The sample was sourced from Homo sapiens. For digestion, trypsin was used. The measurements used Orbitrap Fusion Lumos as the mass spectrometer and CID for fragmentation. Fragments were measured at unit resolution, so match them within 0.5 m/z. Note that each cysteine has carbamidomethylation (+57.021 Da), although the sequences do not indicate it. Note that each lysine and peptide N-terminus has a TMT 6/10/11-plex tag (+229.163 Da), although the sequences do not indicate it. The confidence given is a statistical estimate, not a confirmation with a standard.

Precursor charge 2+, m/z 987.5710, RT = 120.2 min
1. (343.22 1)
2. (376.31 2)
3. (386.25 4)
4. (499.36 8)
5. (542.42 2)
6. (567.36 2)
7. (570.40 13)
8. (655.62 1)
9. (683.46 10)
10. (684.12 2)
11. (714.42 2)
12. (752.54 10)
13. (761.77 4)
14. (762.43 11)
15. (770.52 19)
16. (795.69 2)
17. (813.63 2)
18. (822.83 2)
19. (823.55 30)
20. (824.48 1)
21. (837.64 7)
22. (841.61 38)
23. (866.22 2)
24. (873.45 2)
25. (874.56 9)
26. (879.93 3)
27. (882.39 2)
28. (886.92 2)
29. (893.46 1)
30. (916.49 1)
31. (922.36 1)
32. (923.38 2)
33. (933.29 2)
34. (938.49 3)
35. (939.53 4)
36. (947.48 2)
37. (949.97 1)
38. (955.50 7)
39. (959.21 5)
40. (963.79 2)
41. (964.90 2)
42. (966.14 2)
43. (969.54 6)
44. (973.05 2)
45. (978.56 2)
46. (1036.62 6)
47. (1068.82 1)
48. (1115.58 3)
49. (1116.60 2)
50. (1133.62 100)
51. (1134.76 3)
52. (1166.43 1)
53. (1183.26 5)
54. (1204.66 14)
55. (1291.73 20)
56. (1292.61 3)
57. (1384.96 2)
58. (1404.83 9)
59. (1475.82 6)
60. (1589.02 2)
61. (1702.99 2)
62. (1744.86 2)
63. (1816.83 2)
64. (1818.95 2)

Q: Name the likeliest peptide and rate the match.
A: GVLALSAPPGPATAGAAAPR
Chance of being right: 99%

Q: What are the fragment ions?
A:
* 343.22 = y3
* 714.42 = y8
* 939.53 = y11
* 1036.62 = y12
* 1133.62 = y13
* 567.36 = y13^2+
* 1204.66 = y14
* 1291.73 = y15
* 1404.83 = y16
* 1475.82 = y17
* 1589.02 = y18
* 386.25 = b2
* 499.36 = b3
* 570.40 = b4
* 683.46 = b5
* 770.52 = b6
* 841.61 = b7
* 938.49 = b8
* 1702.99 = b18
* 1115.58 = y13-18
* 752.54 = b6-18
* 823.55 = b7-18
* 813.63 = a7
* 978.56 = parent-18^2+
* 824.48 = b7-18 13C
* 1134.76 = y13 13C
* 1292.61 = y15 13C

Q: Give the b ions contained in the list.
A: b2, b3, b4, b5, b6, b7, b8 and b18.

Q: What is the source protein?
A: Zinc finger protein ZXDC (ZXDC, Q2QGD7), residues 143 to 162.

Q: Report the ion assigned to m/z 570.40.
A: The peak at m/z 570.40 is b4: the first 4 residues (GVLA), charge 1+.

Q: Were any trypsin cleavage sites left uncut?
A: Missed cleavages: none.